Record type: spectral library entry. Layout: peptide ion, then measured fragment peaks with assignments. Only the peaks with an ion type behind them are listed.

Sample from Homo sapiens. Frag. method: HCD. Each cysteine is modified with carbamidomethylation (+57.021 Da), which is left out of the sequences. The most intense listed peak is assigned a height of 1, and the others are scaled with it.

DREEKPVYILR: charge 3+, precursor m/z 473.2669
* 136.0762 <0.03> immonium Y
* 158.0927 <0.02> y1-NH3+
* 169.1340 <0.25> PV-CO internal
* 175.1195 <0.12> y1+
* 197.1290 <0.11> PV internal
* 249.1601 <0.03> YI-CO internal
* 255.1080 <0.06> b2-NH3+
* 271.1769 <0.05> y2-NH3+
* 272.1360 <0.04> b2+
* 277.1552 <0.03> YI internal
* 288.2038 <0.07> y2+
* 360.1927 <0.03> PVY internal
* 369.1831 <0.03> b6-H2O++
* 369.6796 <0.02> b6-NH3++
* 373.1839 <0.03> a3+
* 378.1888 <0.16> b6++
* 380.7405 <0.22> y6++
* 384.1516 <0.03> b3-NH3+
* 384.2608 <0.01> y3-NH3+
* 401.1795 <0.06> b3+
* 401.2881 <0.20> y3+
* 415.1931 <0.03> REE internal
* 427.7229 <0.10> b7++
* 434.9233 <0.08> y10+++
* 467.5920 <0.06> parent-NH3+++
* 502.2267 <0.09> a4+
* 509.2534 <0.02> b8++
* 512.2087 <0.01> b4-H2O+
* 513.1971 <0.02> b4-NH3+
* 530.2224 <0.27> b4+
* 543.2894 <0.08> REEK internal
* 547.3274 <0.02> y4-NH3+
* 564.3522 <1.00> y4+
* 565.8013 <0.01> b9++
* 640.3058 <0.03> b5-H2O+
* 641.2913 <0.04> b5-NH3+
* 658.3175 <0.57> b5+
* 663.4207 <0.32> y5+
* 743.4529 <0.01> y6-NH3+
* 760.4734 <0.31> y6+
* 854.4368 <0.02> b7+
Confidence: firm